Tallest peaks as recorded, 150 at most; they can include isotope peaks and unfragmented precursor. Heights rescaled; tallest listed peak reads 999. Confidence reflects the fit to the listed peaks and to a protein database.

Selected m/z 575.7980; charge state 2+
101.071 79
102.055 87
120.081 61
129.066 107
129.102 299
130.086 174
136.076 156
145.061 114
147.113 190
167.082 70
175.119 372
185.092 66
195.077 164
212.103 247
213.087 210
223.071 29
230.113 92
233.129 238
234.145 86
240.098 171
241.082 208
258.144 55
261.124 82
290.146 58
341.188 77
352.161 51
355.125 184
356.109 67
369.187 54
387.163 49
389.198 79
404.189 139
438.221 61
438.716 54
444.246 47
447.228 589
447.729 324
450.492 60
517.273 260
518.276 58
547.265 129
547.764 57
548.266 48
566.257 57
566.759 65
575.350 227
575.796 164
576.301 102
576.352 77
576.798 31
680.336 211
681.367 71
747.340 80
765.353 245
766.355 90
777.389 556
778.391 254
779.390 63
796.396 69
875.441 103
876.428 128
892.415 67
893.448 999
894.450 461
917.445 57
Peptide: SGIPDRFSGSK
Probability: 99%
Formula: C49H79N15O17
Explained intensity: 43%
Cleavages seen: 6 of 10
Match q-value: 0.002
Cleavage: one end was not made by the enzyme
Order not fixed by the main ion series: S1-G2, R6-G9
Matched peaks:
F immonium	120.081
y1-H2O	129.102
y1-NH3	130.086
b2	145.061
y1	147.113
y2	234.145
b3	258.144
y6^2+	341.188
internal-PDR	369.187
y8-H2O^2+	438.221
y8-NH3^2+	438.716
y8^2+	447.228
y8^2+ iso1	447.729
prec^2+	575.796
prec^2+ iso1	576.301
prec^2+ iso2	576.798
y6	681.367
y7	796.396
y8-H2O	875.441
y8-NH3	876.428
y8	893.448
y8 iso1	894.450
b9	917.445

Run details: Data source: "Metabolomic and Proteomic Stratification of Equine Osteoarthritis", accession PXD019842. organism=Equus caballus. Experimental condition: material: synovial fluid; extract: ProteoMiner depleted. Protease for the digest: trypsin. Spectra were acquired on Q Exactive.